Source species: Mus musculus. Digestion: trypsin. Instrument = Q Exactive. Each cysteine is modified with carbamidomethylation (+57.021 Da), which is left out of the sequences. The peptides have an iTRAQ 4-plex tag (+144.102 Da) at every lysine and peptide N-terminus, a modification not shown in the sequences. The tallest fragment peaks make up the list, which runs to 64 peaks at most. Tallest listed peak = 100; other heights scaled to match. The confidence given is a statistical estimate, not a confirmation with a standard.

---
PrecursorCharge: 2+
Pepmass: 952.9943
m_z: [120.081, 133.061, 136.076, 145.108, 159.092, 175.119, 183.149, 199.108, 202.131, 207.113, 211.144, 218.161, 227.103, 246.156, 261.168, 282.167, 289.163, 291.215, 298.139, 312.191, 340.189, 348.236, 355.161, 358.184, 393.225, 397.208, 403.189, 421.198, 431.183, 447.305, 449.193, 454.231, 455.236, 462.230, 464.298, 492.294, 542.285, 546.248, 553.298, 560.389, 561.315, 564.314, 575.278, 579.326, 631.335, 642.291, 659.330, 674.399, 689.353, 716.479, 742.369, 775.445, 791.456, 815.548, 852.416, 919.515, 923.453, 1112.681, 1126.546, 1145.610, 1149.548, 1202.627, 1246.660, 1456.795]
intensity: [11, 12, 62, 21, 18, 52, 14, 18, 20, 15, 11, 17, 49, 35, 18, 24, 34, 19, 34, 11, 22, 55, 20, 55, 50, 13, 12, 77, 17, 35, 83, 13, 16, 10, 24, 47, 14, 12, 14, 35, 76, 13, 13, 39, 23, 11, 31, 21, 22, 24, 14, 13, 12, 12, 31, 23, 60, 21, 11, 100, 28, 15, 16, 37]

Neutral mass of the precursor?
Neutral mass: 1903.974 Da; formula: (m/z − 1.00728) × 2.

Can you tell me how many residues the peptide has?
Its length is 15 residues.

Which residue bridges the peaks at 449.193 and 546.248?
Delta = 97.055; match: proline (P) (residue mass 97.053).

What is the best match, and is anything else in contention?
GSCPLTPEQGFWLLR 99%

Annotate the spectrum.
* 1145.610 = y(9)+
* 449.193 = b(3)+
* 421.198 = a(3)+
* 175.119 = y(1)+
* 1456.795 = y(12)+
* 289.163 = b(2)+
* 659.330 = b(5)+
* 919.515 = y(7)+
* 631.335 = a(5)+
* 145.108 = intact tag
* 355.161 = int PEQ
* 202.131 = b(1)+
* 261.168 = a(2)+
* 159.092 = W immonium
* 431.183 = b(3)-H2O+
* 1246.660 = y(10)+
* 742.369 = b(6)-H2O+
* 791.456 = y(6)+
* 546.248 = b(4)+
* 120.081 = F immonium
* 312.191 = int PLT